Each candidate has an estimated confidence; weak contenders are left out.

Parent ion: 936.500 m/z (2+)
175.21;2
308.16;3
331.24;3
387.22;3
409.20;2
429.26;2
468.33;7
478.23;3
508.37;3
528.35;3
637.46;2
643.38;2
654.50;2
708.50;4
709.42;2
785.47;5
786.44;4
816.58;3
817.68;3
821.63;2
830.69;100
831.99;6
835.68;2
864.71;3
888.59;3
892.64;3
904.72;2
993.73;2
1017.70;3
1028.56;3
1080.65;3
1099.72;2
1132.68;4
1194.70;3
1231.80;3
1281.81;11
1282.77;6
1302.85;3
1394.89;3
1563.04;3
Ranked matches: {"LVPPYAVDEAYSVPPVR": "almost certain, 99%"}
Molecular formula: C88H134N20O25
Theoretical neutral mass: 1870.9829 Da
Explained intensity: 60%
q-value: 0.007
Organism: Toxoplasma gondii
Stretches of unproven order: L1-V2, P4-Y5, S12-V13, P14-V16
Matched peaks:
175.21;2 <y1>
308.16;3 <unassigned>
331.24;3 <unassigned>
387.22;3 <unassigned>
409.20;2 <unassigned>
429.26;2 <unassigned>
468.33;7 <y4>
478.23;3 <unassigned>
508.37;3 <unassigned>
528.35;3 <unassigned>
637.46;2 <y6-NH3>
643.38;2 <unassigned>
654.50;2 <y6>
708.50;4 <unassigned>
709.42;2 <unassigned>
785.47;5 <unassigned>
786.44;4 <unassigned>
816.58;3 <unassigned>
817.68;3 <y7>
821.63;2 <y15-H2O++>
830.69;100 <y15++>
831.99;6 <unassigned>
835.68;2 <unassigned>
864.71;3 <unassigned>
888.59;3 <y8>
892.64;3 <unassigned>
904.72;2 <unassigned>
993.73;2 <unassigned>
1017.70;3 <y9>
1028.56;3 <unassigned>
1080.65;3 <unassigned>
1099.72;2 <unassigned>
1132.68;4 <y10>
1194.70;3 <unassigned>
1231.80;3 <y11>
1281.81;11 <unassigned>
1282.77;6 <unassigned>
1302.85;3 <y12>
1394.89;3 <unassigned>
1563.04;3 <y14>

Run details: The sample material stems from Toxoplasma gondii. The protease used was trypsin. Spectra from Orbitrap Eclipse. Fragment tolerance: 0.5 m/z.